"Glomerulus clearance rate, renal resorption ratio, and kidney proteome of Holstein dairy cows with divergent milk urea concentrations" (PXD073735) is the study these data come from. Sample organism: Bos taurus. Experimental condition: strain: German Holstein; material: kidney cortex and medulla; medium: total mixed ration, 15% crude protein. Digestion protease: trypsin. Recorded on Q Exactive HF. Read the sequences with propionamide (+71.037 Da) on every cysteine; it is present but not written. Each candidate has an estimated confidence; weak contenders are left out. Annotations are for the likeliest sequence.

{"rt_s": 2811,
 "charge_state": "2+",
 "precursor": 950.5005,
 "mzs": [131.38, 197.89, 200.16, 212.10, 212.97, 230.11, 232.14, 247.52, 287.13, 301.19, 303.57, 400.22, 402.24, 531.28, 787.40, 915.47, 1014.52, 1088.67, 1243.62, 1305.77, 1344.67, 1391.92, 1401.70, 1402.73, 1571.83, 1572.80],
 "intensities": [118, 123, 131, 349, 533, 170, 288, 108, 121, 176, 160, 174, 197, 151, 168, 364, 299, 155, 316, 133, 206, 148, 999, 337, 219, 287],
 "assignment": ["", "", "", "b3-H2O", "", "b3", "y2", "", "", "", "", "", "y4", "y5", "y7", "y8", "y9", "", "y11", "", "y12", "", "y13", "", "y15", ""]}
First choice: ASAVGIGTTQVQQQEGLGR [0.99]
Modified residues: none
Error: +2.9 ppm
Intensity explained: 58%
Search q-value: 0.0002
Peptide ends: one end was not made by the enzyme
Stretches of unproven order: A1-A3, G5-I6, T9-Q10, G16-L17, G18-R19